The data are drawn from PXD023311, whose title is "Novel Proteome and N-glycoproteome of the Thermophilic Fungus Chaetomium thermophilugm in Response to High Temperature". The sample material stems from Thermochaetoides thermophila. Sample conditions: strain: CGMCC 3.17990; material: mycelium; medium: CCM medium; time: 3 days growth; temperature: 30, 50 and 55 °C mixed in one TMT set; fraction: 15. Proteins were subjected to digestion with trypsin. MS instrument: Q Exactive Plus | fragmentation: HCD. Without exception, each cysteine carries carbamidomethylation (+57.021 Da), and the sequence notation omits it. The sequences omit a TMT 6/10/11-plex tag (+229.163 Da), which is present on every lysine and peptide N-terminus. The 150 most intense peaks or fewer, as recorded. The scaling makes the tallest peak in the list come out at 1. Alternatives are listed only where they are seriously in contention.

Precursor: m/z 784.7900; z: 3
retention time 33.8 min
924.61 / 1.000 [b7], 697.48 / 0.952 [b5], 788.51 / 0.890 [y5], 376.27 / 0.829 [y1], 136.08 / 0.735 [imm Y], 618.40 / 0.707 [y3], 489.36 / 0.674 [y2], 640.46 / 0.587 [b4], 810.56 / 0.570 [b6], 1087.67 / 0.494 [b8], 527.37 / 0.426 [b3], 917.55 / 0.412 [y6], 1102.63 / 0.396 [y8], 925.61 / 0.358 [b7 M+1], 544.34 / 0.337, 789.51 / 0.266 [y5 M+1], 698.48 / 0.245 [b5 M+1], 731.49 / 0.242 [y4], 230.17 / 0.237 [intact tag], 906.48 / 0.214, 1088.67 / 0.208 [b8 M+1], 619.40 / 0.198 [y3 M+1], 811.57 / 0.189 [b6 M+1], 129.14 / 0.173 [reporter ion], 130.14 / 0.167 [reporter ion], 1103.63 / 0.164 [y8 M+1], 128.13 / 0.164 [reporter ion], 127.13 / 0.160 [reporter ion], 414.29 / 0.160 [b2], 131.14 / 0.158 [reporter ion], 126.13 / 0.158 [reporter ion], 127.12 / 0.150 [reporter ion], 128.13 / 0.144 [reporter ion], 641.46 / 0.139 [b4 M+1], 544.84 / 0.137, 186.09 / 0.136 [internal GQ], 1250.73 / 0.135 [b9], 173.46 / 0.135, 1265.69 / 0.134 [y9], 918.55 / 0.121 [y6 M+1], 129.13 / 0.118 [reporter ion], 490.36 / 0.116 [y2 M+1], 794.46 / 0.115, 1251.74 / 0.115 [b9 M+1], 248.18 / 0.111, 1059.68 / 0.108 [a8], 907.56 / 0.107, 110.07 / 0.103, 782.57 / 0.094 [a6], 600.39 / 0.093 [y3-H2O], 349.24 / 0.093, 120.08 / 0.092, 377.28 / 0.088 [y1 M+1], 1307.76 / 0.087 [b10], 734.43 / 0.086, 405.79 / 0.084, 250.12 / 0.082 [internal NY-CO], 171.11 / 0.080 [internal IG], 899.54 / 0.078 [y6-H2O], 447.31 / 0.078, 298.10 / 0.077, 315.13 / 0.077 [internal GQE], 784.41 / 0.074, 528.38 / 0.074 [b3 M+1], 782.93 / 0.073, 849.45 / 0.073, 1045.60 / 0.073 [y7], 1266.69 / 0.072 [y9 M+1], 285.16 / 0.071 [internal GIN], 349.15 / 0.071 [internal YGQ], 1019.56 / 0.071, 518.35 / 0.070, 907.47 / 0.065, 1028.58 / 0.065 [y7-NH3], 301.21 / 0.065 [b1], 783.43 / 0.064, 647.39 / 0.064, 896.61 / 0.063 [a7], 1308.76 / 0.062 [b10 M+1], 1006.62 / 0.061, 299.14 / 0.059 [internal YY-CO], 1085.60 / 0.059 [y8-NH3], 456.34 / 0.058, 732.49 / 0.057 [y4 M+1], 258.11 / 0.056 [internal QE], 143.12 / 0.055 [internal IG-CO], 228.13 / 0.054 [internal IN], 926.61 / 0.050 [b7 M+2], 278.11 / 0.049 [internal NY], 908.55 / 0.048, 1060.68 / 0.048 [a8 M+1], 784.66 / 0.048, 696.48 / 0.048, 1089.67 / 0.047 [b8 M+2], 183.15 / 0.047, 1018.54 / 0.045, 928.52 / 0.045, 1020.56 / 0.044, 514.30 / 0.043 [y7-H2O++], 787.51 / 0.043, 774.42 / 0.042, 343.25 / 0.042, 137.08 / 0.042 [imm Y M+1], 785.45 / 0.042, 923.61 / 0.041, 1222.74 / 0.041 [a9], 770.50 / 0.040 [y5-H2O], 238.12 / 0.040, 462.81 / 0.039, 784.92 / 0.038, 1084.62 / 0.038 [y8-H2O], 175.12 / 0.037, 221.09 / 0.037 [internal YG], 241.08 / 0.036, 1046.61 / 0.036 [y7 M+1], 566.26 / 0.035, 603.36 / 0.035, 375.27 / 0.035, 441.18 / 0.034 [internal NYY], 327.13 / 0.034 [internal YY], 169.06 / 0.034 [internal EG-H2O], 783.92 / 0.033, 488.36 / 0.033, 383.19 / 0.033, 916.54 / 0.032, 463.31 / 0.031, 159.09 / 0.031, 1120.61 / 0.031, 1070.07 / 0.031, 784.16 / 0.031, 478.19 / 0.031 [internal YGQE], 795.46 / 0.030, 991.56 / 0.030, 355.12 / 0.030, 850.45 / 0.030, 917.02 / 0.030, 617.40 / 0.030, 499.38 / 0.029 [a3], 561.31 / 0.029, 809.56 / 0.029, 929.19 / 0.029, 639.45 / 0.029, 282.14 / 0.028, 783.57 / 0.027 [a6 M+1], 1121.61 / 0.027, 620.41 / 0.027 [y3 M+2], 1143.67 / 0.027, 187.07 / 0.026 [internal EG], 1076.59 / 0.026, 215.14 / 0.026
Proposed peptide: ALLIGINYYGQEGLELK
Estimated probability: 99%
Modified residues: only the fixed ones
Elemental formula: C104[13C]8H180N22[15N]2O30
Precursor error: -1.0 ppm
Explained intensity: 80%
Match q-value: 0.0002
Source protein: Peptidase C14 caspase domain-containing protein (CTHT_0074520, G0SI51)
Protein positions: 118-134
Species: Chaetomium thermophilum
Stretches of unproven order: none